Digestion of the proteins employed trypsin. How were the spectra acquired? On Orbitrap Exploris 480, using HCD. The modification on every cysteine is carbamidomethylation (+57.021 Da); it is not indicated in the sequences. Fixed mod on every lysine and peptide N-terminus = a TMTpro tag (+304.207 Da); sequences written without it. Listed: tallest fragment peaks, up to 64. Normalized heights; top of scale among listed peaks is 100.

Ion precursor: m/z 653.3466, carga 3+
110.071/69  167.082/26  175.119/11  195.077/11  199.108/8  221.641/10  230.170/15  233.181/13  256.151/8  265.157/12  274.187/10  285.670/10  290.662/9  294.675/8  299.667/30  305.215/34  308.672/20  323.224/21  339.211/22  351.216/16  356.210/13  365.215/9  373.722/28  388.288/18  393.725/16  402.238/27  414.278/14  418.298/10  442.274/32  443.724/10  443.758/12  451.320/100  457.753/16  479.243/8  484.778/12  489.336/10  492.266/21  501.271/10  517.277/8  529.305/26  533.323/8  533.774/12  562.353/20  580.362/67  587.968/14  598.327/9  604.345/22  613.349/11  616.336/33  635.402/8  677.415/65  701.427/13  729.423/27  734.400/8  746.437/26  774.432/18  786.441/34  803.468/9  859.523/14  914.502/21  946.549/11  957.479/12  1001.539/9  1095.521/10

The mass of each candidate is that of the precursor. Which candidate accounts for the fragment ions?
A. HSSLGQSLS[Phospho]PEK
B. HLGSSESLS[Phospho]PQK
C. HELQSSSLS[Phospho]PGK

A, namely HSSLGQSLS[Phospho]PEK.

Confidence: firm
Labelled peaks:
ion	m/z
Imm-H	110.071
b1++	221.641
b2-H2O++	256.151
b2++	265.157
b3-H2O++	299.667
cleaved tag	305.215
b3++	308.672
y3++	339.211
b4-H2O++	356.210
b4++	365.215
y4-H3PO4++	373.722
b5++	393.725
a1	414.278
b1	442.274
y1	451.320
b6++	457.753
b7-H2O++	492.266
b7++	501.271
b2	529.305
y2-H2O	562.353
y2	580.362
b3-H2O	598.327
b3	616.336
y3	677.415
a4	701.427
b4	729.423
y4-H3PO4	746.437
b5	786.441
y5-H3PO4	859.523
b6	914.502
y6-H3PO4	946.549
b7	1001.539